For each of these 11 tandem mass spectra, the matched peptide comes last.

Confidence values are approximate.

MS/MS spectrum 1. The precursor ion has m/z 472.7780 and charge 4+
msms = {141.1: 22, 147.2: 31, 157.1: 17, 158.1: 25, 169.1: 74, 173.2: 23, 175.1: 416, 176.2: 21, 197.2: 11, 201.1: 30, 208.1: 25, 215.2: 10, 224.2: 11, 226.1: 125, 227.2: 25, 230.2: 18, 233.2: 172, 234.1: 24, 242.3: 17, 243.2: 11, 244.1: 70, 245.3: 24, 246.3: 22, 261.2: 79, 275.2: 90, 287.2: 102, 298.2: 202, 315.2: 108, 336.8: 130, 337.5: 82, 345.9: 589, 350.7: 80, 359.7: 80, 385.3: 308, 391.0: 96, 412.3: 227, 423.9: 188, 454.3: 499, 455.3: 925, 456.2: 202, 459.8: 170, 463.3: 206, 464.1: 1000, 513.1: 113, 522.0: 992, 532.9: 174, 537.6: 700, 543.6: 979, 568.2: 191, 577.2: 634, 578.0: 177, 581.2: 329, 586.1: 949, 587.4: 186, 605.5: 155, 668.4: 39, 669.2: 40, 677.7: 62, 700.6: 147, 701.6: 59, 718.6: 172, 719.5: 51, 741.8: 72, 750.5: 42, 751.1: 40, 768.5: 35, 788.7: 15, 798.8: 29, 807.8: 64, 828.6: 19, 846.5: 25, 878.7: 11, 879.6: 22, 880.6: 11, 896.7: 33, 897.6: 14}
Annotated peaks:
y1: 147.2
y2: 275.2
y6: 700.6
y9(2+): 522.0
y10(2+): 586.1
y14(3+): 543.6
y15(3+): 581.2
b2: 261.2
b5: 605.5
b6: 718.6
b7: 846.5
b7(2+): 423.9
b5-18: 587.4
a2: 233.2
y10(3+) or b10-18(3+): 391.0
y6+i: 701.6
b6+i: 719.5
Potential peptides:
- FIKESIQTLKPVNDKK, firm, 99%
PTMs: none; Chemical formula: C86H146N22O25; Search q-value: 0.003; Precursor neutral mass: 1887.083 Da

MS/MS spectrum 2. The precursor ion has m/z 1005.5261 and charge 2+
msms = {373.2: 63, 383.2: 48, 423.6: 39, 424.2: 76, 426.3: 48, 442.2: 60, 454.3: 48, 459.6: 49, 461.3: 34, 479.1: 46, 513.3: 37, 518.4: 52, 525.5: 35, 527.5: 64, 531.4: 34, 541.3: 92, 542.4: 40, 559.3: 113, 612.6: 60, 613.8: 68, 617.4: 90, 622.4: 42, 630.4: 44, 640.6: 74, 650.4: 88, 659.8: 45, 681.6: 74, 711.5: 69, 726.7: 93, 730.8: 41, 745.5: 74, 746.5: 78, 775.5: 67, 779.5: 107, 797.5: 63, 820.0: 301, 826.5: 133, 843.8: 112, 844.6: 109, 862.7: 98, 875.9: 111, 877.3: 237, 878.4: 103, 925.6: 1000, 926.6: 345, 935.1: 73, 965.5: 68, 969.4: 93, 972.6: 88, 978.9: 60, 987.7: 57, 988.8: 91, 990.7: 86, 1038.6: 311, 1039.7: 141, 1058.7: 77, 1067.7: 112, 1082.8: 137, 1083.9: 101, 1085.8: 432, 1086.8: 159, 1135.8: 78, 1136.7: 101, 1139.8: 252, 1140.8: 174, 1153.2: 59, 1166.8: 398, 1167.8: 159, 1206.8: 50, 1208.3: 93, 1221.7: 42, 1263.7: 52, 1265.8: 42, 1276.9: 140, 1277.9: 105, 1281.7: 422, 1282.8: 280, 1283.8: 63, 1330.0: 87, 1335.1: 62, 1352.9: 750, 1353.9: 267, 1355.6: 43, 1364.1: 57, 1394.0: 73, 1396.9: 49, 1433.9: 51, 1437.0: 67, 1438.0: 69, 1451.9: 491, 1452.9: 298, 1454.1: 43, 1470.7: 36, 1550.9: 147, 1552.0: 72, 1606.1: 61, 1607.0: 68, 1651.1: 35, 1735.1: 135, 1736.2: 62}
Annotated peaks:
y4: 518.4
y5: 681.6
y7: 925.6
y8: 1038.6
y9: 1166.8
y10: 1281.7
y11: 1352.9
y12: 1451.9
y12(2+): 726.7
y13: 1550.9
y15(2+): 877.3
b4: 373.2
b6: 559.3
b10: 972.6
b11: 1085.8
b13: 1330.0
b15: 1606.1
b16: 1735.1
y10-18: 1263.7
y12-18: 1433.9
b5-18: 442.2
b6-18: 541.3
b7-18: 640.6
b8-18: 711.5
b9-18: 826.5
b11-18: 1067.7
a6: 531.4
a7: 630.4
b6-18+i: 542.4
y7+i: 926.6
y8+i: 1039.7
b11+i: 1086.8
y9+i: 1167.8
y10+i: 1282.8
y11+i: 1353.9
y12+i: 1452.9
y13+i: 1552.0
b15+i: 1607.0
b16+i: 1736.2
Potential peptides:
- SAVDSVVADKLPFYLEEK, firm, 99%
PTMs: none; Chemical formula: C92H144N20O30; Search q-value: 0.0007; Precursor neutral mass: 2009.038 Da

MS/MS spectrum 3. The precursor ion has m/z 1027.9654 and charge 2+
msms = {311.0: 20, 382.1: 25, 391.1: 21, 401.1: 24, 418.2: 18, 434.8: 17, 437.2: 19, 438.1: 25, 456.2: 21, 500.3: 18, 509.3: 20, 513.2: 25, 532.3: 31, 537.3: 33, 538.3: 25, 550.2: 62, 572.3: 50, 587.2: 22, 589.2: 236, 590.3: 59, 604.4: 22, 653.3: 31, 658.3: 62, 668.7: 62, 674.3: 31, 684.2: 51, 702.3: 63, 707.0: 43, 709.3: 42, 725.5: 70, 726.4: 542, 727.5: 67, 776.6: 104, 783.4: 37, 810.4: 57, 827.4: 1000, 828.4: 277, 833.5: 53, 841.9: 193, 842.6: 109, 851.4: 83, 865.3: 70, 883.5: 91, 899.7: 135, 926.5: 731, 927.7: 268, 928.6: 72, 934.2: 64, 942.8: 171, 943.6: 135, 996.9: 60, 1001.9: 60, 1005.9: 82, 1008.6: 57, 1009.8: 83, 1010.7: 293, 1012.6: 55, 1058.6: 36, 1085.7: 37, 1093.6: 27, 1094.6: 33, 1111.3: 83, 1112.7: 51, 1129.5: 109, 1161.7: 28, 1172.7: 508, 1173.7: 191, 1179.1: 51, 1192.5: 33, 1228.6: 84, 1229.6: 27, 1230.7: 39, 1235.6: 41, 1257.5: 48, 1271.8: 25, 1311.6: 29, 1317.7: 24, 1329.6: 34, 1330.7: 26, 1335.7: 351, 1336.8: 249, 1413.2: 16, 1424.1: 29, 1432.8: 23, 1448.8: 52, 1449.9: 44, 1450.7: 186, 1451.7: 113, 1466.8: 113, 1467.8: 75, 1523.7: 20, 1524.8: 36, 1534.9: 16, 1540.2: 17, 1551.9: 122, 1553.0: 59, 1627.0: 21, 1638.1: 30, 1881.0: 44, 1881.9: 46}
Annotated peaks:
y3: 418.2
y4: 532.3
y5: 589.2
y6: 726.4
y7: 827.4
y8: 926.5
y10: 1172.7
y11: 1335.7
y12: 1450.7
y13: 1551.9
y13(2+): 776.6
y14(2+): 841.9
y15(2+): 899.7
y16(2+): 942.8
b8: 883.5
b10: 1129.5
b11: 1228.6
b12: 1329.6
b13: 1466.8
b14: 1523.7
y5-17: 572.3
y6-17: 709.3
y7-17: 810.4
y9-17: 1008.6
y11-18: 1317.7
y12-18: 1432.8
b6-18: 587.2
b7-18: 702.3
b8-18: 865.3
b9-18: 1012.6
b12-18: 1311.6
b13-18: 1448.8
y5+i: 590.3
y6+i: 727.5
y7+i: 828.4
y8+i: 927.7
y10+i: 1173.7
b11+i: 1229.6
b12+i: 1330.7
y11+i: 1336.8
b13-18+i: 1449.9
y12+i: 1451.7
b13+i: 1467.8
y13+i: 1553.0
Potential peptides:
- GISDMTDYFVVTHGNNER, firm, 99%
PTMs: none; Chemical formula: C87H131N25O31S; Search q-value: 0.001; Precursor neutral mass: 2053.916 Da

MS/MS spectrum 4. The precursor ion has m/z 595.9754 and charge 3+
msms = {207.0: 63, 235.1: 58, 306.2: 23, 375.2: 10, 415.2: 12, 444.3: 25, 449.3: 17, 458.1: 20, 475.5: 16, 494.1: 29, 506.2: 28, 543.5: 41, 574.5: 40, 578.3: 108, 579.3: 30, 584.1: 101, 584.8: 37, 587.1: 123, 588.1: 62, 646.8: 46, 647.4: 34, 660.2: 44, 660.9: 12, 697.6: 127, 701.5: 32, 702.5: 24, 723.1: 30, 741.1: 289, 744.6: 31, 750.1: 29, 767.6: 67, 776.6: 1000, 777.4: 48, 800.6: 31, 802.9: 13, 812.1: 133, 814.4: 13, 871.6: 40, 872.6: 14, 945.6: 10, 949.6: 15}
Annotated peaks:
y6: 701.5
y7: 800.6
y8: 871.6
y13(2+): 697.6
y14(2+): 741.1
y15(2+): 776.6
y16(2+): 812.1
b2: 235.1
b3: 306.2
b11(2+): 543.5
a2: 207.0
y8+i: 872.6
Potential peptides:
- YAASTGQHVAVIEQSPK, firm, 99%
PTMs: none; Chemical formula: C78H124N22O26; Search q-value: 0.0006; Precursor neutral mass: 1784.904 Da

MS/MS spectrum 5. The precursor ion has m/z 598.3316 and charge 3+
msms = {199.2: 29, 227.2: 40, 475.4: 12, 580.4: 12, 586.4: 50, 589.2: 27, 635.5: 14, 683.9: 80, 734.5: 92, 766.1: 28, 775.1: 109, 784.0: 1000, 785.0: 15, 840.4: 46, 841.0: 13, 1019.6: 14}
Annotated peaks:
y4: 475.4
y10: 1019.6
y13(2+): 683.9
y14(2+): 734.5
y15(2+): 784.0
y16(2+): 840.4
b2: 227.2
y15-18(2+): 775.1
a2: 199.2
Potential peptides:
- IIVTPHLGASTVEAQEK, good, 90%
PTMs: none; Chemical formula: C79H133N21O26; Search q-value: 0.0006; Precursor neutral mass: 1791.973 Da

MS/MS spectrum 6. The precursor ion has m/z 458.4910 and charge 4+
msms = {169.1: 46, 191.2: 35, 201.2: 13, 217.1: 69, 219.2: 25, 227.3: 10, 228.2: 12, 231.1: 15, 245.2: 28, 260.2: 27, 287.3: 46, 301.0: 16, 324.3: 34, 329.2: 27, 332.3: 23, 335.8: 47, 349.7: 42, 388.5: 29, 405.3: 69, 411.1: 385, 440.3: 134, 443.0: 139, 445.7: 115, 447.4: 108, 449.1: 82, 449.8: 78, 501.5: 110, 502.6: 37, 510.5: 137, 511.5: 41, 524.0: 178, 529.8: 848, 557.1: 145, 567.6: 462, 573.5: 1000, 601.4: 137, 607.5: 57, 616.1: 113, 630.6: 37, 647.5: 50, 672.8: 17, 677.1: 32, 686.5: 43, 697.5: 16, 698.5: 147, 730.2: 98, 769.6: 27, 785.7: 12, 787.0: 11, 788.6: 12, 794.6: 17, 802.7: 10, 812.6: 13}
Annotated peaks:
y3: 332.3
y6: 647.5
y6(2+): 324.3
y7(2+): 388.5
y8(2+): 445.7
y9(2+): 510.5
y10(2+): 567.6
y11(2+): 616.1
y11(3+): 411.1
y12(3+): 449.1
y13(2+): 730.2
y14(3+): 529.8
b2: 245.2
b5: 601.4
b6: 698.5
b12(2+): 677.1
y9-18(2+): 501.5
a2: 217.1
y14-18(3+) or y14-17(3+): 524.0
y15(3+) or a5: 573.5
Potential peptides:
- LMKDLPNEDKPAFGQK, firm, 99%
PTMs: none; Chemical formula: C81H131N21O25S; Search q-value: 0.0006; Precursor neutral mass: 1829.935 Da

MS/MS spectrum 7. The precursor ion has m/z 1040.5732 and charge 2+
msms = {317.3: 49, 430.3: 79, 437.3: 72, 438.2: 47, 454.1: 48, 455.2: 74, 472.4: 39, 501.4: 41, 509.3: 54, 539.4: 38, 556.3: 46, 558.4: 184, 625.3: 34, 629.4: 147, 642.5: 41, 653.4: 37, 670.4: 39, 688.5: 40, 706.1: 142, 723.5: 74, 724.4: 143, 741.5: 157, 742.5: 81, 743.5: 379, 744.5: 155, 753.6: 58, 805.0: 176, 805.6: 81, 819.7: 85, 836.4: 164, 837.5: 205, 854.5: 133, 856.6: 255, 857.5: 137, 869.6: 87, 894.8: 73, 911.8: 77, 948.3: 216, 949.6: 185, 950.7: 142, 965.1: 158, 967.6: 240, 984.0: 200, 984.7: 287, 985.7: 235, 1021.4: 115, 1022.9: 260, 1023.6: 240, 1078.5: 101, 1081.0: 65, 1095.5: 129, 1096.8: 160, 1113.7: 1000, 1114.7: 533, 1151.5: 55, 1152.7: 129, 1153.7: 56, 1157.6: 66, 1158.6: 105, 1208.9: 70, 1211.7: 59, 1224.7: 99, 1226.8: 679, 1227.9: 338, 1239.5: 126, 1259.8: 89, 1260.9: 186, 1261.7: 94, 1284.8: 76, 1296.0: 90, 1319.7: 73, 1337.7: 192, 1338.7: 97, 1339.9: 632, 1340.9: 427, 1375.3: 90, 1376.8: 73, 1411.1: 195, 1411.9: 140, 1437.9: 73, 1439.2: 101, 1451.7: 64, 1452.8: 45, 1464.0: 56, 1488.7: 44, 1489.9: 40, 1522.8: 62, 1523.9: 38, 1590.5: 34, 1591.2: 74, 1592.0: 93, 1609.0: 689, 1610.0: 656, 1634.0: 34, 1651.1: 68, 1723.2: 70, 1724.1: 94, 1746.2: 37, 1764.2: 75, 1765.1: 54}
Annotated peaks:
y3: 317.3
y4: 430.3
y5: 501.4
y6: 558.4
y7: 629.4
y8: 743.5
y9: 856.6
y10: 984.7
y11: 1113.7
y12: 1226.8
y13: 1339.9
y14(2+): 706.1
y16: 1609.0
y16(2+): 805.0
y19(2+): 948.3
b5: 472.4
b7: 670.4
b8: 741.5
b9: 854.5
b10: 967.6
b12: 1224.7
b13: 1337.7
b14: 1451.7
b15: 1522.8
b17: 1651.1
y12-18: 1208.9
y16-17: 1592.0
b5-17: 455.2
b7-17: 653.4
b8-18: 723.5
b8-17: 724.4
b9-18: 836.4
b9-17: 837.5
b10-18: 949.6
b13-18: 1319.7
b17-17: 1634.0
a7: 642.5
b11 or y11-17: 1096.8
b8+i: 742.5
y8+i: 744.5
y9+i: 857.5
b10-18+i: 950.7
y11+i: 1114.7
y12+i: 1227.9
b13+i: 1338.7
y13+i: 1340.9
b14+i: 1452.8
b15+i: 1523.9
y16+i: 1610.0
Potential peptides:
- GQATNPTALIEQINAGAIGLK, firm, 99%
PTMs: none; Chemical formula: C90H154N26O30; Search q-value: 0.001; Precursor neutral mass: 2079.132 Da

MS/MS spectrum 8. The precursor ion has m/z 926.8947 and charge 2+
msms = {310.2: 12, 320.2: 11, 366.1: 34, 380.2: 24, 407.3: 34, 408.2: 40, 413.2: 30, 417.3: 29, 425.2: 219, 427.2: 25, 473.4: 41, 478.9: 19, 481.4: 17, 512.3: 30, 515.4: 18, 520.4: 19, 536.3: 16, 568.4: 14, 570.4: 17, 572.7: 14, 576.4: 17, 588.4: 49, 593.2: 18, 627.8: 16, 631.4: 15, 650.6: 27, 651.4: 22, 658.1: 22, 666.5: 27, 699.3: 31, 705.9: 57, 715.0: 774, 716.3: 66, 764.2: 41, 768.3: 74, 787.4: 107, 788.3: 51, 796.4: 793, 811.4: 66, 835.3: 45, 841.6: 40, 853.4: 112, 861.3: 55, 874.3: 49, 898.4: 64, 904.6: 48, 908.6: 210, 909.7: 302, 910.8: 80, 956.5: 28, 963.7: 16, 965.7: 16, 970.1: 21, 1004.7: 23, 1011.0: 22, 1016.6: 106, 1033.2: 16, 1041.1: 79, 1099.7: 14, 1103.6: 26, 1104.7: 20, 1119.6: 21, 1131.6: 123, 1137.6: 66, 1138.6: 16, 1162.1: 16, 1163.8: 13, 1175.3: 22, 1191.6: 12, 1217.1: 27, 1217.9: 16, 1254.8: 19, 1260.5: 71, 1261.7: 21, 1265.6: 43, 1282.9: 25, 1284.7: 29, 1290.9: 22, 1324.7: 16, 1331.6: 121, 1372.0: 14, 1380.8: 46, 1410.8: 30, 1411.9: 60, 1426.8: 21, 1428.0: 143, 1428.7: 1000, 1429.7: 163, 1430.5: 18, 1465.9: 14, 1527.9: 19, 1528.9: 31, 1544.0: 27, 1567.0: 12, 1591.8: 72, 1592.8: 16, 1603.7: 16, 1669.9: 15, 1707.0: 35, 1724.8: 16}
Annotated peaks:
y3: 473.4
y4: 588.4
y5: 716.3
y6: 853.4
y7: 1016.6
y8: 1131.6
y9: 1260.5
y10: 1331.6
y10(2+): 666.5
y11: 1428.7
y11(2+): 715.0
y12: 1591.8
y12(2+): 796.4
b3: 425.2
b9: 1137.6
b10: 1265.6
b11: 1380.8
y5-17: 699.3
y12-18(2+): 787.4
b3-18: 407.3
b3-17: 408.2
b9-18: 1119.6
b9+i: 1138.6
y11+i: 1429.7
y12+i: 1592.8
Potential peptides:
- NFYPAEDYHQDYYK, firm, 99%
PTMs: none; Chemical formula: C87H109N19O27; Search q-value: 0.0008; Precursor neutral mass: 1851.775 Da

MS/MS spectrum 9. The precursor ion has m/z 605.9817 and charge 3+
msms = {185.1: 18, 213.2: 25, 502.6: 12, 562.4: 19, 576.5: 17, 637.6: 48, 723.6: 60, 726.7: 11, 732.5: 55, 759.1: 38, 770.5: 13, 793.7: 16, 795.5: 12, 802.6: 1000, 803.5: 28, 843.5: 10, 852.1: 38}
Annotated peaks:
y11(2+): 637.6
y13(2+): 723.6
y14(2+): 759.1
y15(2+): 802.6
y16(2+): 852.1
b2: 213.2
Potential peptides:
- IVSAGDVHLEPMAVYSK, good, 90%
PTMs: none; Chemical formula: C81H130N20O25S; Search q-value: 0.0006; Precursor neutral mass: 1814.923 Da

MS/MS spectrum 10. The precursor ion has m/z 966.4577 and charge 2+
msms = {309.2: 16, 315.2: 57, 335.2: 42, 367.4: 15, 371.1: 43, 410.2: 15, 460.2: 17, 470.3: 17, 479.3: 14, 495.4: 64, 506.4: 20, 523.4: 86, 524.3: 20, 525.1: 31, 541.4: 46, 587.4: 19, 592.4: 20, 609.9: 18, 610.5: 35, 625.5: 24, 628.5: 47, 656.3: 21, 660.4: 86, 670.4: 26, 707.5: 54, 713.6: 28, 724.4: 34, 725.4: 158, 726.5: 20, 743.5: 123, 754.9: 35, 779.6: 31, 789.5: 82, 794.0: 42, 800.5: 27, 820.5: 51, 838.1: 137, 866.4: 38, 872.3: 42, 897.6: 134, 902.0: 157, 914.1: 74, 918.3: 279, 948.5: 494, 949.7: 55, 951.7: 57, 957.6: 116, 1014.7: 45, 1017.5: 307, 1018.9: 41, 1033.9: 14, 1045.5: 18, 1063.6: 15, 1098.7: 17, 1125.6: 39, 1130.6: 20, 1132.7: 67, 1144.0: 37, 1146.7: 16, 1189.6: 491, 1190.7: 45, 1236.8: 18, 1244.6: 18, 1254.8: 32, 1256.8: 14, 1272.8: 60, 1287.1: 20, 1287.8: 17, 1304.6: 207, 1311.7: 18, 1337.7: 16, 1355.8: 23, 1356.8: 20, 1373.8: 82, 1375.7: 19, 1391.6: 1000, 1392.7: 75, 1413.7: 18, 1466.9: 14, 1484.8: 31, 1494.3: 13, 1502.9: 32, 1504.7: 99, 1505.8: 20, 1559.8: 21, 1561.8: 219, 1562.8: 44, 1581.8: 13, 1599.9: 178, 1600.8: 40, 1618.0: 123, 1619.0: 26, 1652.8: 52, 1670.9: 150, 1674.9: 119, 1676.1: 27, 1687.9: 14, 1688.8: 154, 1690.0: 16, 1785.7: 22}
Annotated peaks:
y3: 315.2
y6: 660.4
y7: 789.5
y8: 918.3
y9: 1017.5
y11: 1189.6
y12: 1304.6
y13: 1391.6
y14: 1504.7
y15: 1561.8
y16: 1674.9
y16(2+): 838.1
y17(2+): 902.0
b5: 541.4
b6: 628.5
b7: 743.5
b8: 800.5
b10: 1014.7
b12: 1272.8
b13: 1373.8
b14: 1502.9
b16: 1688.8
b5-18: 523.4
b6-18: 610.5
b7-18: 725.4
b9-18: 897.6
b11-18: 1125.6
b13-18: 1355.8
b14-18: 1484.8
b15-18: 1599.9
b16-18: 1670.9
p-18(2+): 957.6
y11+i: 1190.7
y13+i: 1392.7
y14+i: 1505.8
y15+i: 1562.8
y16+i: 1676.1
Potential peptides:
- EKLGISDGDVEETEDAPK, firm, 99%
PTMs: none; Chemical formula: C80H130N20O35; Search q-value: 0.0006; Precursor neutral mass: 1930.901 Da

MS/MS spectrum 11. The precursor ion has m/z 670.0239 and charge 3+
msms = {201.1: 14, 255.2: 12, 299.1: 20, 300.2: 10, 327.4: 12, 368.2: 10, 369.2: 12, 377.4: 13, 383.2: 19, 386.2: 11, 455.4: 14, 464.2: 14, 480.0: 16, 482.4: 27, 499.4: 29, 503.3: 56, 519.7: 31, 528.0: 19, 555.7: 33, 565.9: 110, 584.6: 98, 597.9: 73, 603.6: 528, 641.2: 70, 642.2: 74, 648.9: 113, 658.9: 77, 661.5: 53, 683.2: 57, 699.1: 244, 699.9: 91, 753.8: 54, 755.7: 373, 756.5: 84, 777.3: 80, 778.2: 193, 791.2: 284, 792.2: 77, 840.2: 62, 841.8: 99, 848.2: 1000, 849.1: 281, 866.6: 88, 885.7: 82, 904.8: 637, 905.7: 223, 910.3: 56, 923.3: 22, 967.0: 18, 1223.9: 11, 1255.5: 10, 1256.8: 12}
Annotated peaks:
y4: 503.3
y8(2+): 519.7
y9(2+): 584.6
y10(2+): 642.2
y11(2+): 699.1
y12(2+): 755.7
y13(2+): 791.2
y14(2+): 848.2
y14(3+): 565.9
y15(2+): 904.8
y15(3+): 603.6
y16(3+): 641.2
b5: 499.4
b5-17: 482.4
Potential peptides:
- SLINAINDEREHLSQIR, firm, 99%
PTMs: none; Chemical formula: C84H142N28O29; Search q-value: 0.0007; Precursor neutral mass: 2007.050 Da

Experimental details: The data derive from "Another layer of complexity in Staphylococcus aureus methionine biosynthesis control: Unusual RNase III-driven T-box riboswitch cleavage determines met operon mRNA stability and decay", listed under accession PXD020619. Sample source (organism): Staphylococcus aureus subsp. aureus str. Newman. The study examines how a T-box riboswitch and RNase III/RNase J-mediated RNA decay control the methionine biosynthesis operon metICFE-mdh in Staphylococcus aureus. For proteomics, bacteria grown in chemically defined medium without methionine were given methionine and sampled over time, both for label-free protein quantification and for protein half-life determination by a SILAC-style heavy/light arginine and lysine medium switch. The peptides result from digestion with trypsin. The fragment scans are low resolution (about ±0.5 m/z).